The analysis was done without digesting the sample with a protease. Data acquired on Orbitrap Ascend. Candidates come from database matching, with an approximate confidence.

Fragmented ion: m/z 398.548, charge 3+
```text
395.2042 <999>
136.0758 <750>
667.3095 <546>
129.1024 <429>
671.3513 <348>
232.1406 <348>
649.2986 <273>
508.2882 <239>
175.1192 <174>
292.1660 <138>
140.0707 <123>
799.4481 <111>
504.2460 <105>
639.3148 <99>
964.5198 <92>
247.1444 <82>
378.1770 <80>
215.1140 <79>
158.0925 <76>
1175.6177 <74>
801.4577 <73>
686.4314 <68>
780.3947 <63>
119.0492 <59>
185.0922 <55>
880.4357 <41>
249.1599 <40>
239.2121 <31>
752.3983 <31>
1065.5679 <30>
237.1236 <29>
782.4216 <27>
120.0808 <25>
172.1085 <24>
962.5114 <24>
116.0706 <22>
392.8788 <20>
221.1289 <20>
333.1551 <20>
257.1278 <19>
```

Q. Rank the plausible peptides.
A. {"QTYDLIERR": "99%"}

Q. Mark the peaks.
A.
175.1192  y1
686.4314  y5
801.4577  y6
964.5198  y7
1065.5679  y8
158.0925  y1-17
136.0758  imm(Y)

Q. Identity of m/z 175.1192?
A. The ion at m/z 175.1192 is y1, corresponding to the last residue (R), charge 1+.

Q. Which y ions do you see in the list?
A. y1, y5, y6, y7 and y8.

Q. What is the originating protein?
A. General transcription factor 3C polypeptide 1 (GTF3C1, Q12789), residues 371 to 379.